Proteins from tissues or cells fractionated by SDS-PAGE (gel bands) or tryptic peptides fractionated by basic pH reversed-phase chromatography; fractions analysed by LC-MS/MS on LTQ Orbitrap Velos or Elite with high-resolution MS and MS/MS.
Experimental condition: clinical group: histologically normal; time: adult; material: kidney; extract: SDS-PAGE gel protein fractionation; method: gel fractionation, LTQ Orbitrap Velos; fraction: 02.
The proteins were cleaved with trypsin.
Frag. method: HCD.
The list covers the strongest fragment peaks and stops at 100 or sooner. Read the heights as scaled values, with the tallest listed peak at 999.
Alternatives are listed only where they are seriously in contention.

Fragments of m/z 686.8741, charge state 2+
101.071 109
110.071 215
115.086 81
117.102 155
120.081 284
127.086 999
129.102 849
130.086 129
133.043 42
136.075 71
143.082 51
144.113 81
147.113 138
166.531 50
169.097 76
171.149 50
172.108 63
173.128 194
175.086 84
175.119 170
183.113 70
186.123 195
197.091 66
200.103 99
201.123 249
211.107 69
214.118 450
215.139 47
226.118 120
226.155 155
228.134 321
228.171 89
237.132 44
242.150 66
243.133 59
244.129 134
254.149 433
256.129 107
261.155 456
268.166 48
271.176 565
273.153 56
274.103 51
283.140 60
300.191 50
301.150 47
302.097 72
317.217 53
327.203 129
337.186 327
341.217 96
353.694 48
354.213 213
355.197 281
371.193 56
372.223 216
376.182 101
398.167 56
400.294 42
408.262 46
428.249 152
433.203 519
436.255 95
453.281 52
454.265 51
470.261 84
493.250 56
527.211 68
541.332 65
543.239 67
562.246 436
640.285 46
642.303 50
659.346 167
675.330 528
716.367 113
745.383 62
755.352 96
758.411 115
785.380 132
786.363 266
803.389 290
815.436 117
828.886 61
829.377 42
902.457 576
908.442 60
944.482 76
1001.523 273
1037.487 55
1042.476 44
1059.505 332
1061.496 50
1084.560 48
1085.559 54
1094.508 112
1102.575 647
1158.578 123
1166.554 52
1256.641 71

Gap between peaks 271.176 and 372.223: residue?
The interval measures 101.047 and matches threonine (T), residue mass 101.048.

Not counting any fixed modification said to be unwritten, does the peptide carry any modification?
Yes, this peptide has carbamylation on the N-terminus.

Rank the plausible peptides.
[Carbamyl]-VKTVVQLEGDNK
Confidence: 0.99

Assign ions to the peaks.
{"immonium Q": 101.071, "a1+": 115.086, "y1-H2O+": 129.102, "y1-NH3+": 130.086, "b1+": 143.082, "y1+": 147.113, "internal-TV-CO": 173.128, "internal-TV-H2O": 183.113, "internal-TV": 201.123, "internal-LE-CO": 215.139, "internal-VQ": 228.134, "internal-QL": 242.150, "internal-LE": 243.133, "y2-NH3+": 244.129, "b2-NH3+": 254.149, "y2+": 261.155, "b2+": 271.176, "internal-TVV": 300.191, "internal-EGD": 302.097, "internal-VVQ": 327.203, "internal-VQL": 341.217, "b3-H2O+": 354.213, "b3-NH3+": 355.197, "internal-QLE": 371.193, "b3+": 372.223, "y3+": 376.182, "internal-TVVQ": 428.249, "y4+": 433.203, "b4-H2O+": 453.281, "b4-NH3+": 454.265, "internal-VQLE": 470.261, "y5+": 562.246, "y6+": 675.330, "y7-H2O+": 785.380, "y7-NH3+": 786.363, "y7+": 803.389, "y8+": 902.457, "y9+": 1001.523, "y10-H2O+": 1084.560, "y10-H2O+ isotope": 1085.559, "y10+": 1102.575}

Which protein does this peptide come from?
Fatty acid-binding protein, liver (FABP1, P07148), residues 79 to 90.

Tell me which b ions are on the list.
b1, b2 and b3.

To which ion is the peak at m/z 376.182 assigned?
m/z 376.182 corresponds to y3+, i.e. the last 3 residues (DNK), charge 1+.